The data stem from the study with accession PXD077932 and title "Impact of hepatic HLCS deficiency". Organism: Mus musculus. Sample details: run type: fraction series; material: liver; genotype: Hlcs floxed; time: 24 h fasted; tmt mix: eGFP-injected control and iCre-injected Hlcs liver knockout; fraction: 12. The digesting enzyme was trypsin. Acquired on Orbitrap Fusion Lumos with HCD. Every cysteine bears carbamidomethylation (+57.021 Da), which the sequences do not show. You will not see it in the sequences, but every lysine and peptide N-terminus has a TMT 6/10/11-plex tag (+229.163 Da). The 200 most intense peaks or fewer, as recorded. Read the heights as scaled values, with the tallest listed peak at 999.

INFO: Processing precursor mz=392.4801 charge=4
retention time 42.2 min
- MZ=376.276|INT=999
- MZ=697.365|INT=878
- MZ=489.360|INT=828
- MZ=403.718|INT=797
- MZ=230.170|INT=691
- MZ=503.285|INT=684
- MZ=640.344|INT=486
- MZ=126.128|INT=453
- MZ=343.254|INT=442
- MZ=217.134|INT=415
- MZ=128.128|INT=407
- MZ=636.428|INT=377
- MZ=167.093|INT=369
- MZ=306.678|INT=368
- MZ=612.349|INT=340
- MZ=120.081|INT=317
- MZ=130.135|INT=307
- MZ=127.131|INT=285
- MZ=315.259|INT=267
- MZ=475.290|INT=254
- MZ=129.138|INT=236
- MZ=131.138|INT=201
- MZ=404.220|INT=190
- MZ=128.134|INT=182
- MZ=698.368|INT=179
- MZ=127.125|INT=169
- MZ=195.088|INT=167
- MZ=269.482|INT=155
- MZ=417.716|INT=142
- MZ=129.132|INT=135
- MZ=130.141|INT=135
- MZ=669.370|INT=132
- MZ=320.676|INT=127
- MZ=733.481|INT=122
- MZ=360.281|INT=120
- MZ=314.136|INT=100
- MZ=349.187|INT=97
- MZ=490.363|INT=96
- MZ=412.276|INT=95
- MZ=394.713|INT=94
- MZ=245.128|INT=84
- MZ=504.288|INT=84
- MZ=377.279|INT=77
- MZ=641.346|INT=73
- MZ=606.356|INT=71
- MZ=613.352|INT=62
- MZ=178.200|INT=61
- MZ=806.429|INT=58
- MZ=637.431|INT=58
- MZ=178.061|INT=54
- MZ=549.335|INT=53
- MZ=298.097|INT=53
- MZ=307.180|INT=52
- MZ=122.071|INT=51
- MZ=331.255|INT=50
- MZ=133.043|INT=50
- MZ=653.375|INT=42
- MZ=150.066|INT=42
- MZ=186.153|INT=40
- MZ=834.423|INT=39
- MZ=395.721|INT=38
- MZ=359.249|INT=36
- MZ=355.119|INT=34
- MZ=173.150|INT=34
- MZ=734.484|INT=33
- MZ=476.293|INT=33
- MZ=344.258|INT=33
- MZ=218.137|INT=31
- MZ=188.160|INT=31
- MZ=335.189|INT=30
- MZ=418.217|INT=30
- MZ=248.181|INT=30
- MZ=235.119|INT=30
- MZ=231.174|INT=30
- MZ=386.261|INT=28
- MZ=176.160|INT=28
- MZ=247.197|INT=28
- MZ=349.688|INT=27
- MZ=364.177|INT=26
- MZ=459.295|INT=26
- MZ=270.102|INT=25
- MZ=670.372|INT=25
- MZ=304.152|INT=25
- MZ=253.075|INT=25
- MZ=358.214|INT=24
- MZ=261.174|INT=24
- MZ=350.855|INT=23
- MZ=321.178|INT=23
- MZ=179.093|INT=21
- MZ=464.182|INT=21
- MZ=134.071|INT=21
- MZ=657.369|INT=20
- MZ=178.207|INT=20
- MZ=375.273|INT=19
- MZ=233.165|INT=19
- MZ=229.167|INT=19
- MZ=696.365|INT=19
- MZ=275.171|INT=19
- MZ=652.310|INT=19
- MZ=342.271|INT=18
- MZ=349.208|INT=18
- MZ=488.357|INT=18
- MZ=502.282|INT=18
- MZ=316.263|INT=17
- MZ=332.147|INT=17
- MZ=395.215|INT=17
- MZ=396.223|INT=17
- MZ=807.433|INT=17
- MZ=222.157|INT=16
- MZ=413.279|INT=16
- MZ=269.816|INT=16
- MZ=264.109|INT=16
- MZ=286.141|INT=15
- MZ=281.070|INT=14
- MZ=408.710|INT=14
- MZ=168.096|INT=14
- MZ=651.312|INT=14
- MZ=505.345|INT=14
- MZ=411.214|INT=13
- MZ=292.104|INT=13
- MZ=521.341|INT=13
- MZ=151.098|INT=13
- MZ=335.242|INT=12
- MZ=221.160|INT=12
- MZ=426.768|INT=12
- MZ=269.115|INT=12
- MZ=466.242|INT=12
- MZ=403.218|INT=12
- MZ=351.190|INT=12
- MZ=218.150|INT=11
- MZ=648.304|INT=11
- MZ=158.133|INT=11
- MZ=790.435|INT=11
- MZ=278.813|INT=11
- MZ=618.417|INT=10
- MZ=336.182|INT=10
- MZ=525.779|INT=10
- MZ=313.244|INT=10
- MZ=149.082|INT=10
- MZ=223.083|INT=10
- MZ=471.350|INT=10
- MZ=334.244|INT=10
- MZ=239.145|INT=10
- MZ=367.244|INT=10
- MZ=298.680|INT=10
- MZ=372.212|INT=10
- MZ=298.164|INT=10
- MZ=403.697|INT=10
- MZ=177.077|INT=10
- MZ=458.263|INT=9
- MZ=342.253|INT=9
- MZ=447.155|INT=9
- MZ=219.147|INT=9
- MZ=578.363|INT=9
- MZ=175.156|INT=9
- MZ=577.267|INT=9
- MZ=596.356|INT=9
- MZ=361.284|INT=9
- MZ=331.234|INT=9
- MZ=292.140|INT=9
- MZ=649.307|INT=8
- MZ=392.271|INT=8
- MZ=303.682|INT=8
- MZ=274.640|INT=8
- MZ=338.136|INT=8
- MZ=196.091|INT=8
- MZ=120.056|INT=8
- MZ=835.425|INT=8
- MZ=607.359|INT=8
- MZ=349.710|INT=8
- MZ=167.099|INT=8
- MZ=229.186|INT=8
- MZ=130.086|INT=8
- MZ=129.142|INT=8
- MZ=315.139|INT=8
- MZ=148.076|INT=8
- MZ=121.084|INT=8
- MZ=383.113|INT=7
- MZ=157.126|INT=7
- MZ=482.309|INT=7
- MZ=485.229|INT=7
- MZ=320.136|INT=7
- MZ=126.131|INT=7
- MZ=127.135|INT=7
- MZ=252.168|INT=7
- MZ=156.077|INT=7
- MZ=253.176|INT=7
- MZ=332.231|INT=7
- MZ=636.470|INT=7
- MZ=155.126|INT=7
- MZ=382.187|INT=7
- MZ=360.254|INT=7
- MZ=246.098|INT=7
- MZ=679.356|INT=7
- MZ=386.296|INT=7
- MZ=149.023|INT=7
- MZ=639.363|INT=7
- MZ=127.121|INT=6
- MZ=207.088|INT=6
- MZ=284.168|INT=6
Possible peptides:
1. LCHGHPFLK | 99%
Modified residues: only the fixed ones
Molecular formula: C67[13C]8H117N17[15N]2O15S
Calculated mass: 1565.8906 Da
Mass error: +0.4 ppm
Explained intensity: 76%
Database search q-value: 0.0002
Source protein: Acetyl-coenzyme A thioesterase (Acot12, Q9DBK0)
Observed mass: 1565.891 Da
Marked peaks:
ion	m/z
y1	376.28
b4	697.37
y2	489.36
cleaved tag	230.17
b2	503.29
b3	640.34
reporter ion	126.13
b1	343.25
int PF-28	217.13
reporter ion	128.13
y3	636.43
int HG-28	167.09
a3	612.35
Imm-F	120.08
reporter ion	130.14
reporter ion	127.13
a1	315.26
a2	475.29
reporter ion	129.14
reporter ion	131.14
reporter ion	128.13
b4 13C	698.37
reporter ion	127.13
int HG	195.09
b5(2+)	417.72
reporter ion	129.13
reporter ion	130.14
a4	669.37
b3(2+)	320.68
y4	733.48
b4(2+)	349.19
y2 13C	490.36
int PF	245.13
b2 13C	504.29
y1 13C	377.28
b3 13C	641.35
a3 13C	613.35
a5	806.43
y3 13C	637.43
int CH	298.10
Imm-C(cam)	133.04
b5	834.42
y1-17	359.25
int CHG	355.12
y4 13C	734.48
a2 13C	476.29
b1 13C	344.26
int PF-28 13C	218.14
b5(2+) 13C	418.22
int HP	235.12
cleaved tag 13C	231.17
b4(2+) 13C	349.69
int CH-28	270.10
a4 13C	670.37
int PFL	358.21
b3(2+) 13C	321.18
a1 13C	316.26
int HGH	332.15
a5 13C	807.43
b5-18(2+)	408.71
int HG-28 13C	168.10
b6(2+)	466.24
b5(3+)	278.81
y3-18	618.42
y2-18	471.35
y4(2+)	367.24
int GHP	292.14
int HG 13C	196.09
b5 13C	835.43
reporter ion	129.14
Imm-F 13C	121.08
reporter ion	126.13
reporter ion	127.14
int HPF	382.19
y1-17 13C	360.25
b4-18	679.36
reporter ion	127.12